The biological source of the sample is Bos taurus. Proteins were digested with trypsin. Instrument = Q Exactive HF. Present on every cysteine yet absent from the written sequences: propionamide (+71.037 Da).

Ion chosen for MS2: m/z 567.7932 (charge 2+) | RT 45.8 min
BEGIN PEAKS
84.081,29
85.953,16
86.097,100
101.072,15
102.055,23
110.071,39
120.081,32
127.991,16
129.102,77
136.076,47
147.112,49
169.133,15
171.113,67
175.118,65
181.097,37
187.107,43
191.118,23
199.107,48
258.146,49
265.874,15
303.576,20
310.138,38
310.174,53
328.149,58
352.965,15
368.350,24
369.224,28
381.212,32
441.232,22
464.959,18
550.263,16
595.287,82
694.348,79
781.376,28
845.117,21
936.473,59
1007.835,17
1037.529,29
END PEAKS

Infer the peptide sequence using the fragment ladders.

The uncharged mass of the precursor at m/z 567.7932 (2+) is 1133.572 Da.

Series: y; read from: C-terminus; start: water plus a proton (19.018):
y1 175.118: +156.100 = R
y? 595.287: +420.169 = a gap that this step does not resolve
y? 694.348: +99.061 = V
y? 936.473: +242.125 = a gap that could be E + L/I, or K + N
y? 1037.529: +101.056 = T
The gap from the last y ion to the whole peptide (MH+) is 97.05, which corresponds to P

The b ladder begins at 1.007 (a proton) and is read from the N-terminus:
b2 199.107: +198.100 = a gap that could be P + T
b3 328.149: +129.042 = E
b4 441.232: +113.083 = L/I

Reading, N- to C-terminus: PTELV[420.169]R (unresolved stretches are given as masses). Leu and Ile weigh the same, so both are written L.

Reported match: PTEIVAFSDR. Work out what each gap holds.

Gap 420.169 -> AFSD (420.164)
Calculated mass 1133.572 Da; observed 1133.572 Da.

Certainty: very strong, 99%
Marked peaks:
175.12 y1
595.29 y5
694.35 y6
936.47 y8
1037.53 y9
199.11 b2
328.15 b3
441.23 b4
181.10 b2-H2O
310.14 b3-H2O
171.11 a2
86.10 imm L/I
102.06 imm E
120.08 imm F